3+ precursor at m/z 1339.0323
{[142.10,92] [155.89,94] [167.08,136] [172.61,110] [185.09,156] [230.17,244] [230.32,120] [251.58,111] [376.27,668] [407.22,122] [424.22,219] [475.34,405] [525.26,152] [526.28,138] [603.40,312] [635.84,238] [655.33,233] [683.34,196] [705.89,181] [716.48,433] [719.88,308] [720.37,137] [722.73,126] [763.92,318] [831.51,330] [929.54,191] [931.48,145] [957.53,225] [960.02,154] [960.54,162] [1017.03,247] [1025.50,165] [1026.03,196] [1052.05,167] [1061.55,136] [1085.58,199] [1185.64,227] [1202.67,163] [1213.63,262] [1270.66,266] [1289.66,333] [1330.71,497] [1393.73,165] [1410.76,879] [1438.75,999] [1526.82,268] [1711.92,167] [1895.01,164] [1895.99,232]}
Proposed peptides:
* [+229.1629]-RQESQVQQGPAPPTQTSAPSPSPVGAQNEDLQVK[+229.1629] (0.90)
Mods: a TMT 6/10/11-plex tag on the N-terminus and a TMT 6/10/11-plex tag on K34
Calculated mass: 4014.0812 Da
Share of listed intensity explained: 71%
Bond coverage: 15 of 33
Protein match: mRNA export factor GLE1 (Gle1, Q8R322)
Protein positions: 349-382
Neutral mass: 4014.075 Da
Order taken from the database: R1-V6, P10-A11, P12-Q15, T16-A18, P19-S22, P23-V24, G25-A26, Q27-E29
Assigned peaks: {"167.08": "int. PS-H2O", "185.09": "int. PS", "230.17": "cleaved tag", "376.27": "y1", "424.22": "int. PPTQ", "475.34": "y2", "525.26": "int. PPTQT", "603.40": "y3", "635.84": "b9^2", "716.48": "y4", "719.88": "b11^2", "763.92": "y12^2", "831.51": "y5", "931.48": "b15^2", "957.53": "b6", "1017.03": "b17-NH3^2", "1052.05": "b18-H2O^2", "1085.58": "b7", "1185.64": "y8-NH3", "1202.67": "y8", "1213.63": "b8", "1270.66": "b9", "1330.71": "y10", "1410.76": "a11", "1438.75": "b11", "1526.82": "y12", "1895.01": "y16"}

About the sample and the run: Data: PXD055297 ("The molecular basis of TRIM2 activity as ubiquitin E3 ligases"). Species listed for the study: Homo sapiens and Mus musculus. The sample: method: TMT isobaric labelling, high pH reversed-phase fractionation, nanoLC-MS/MS DDA; fraction: fraction 7. Proteolytic enzyme: trypsin. Fragmented using HCD.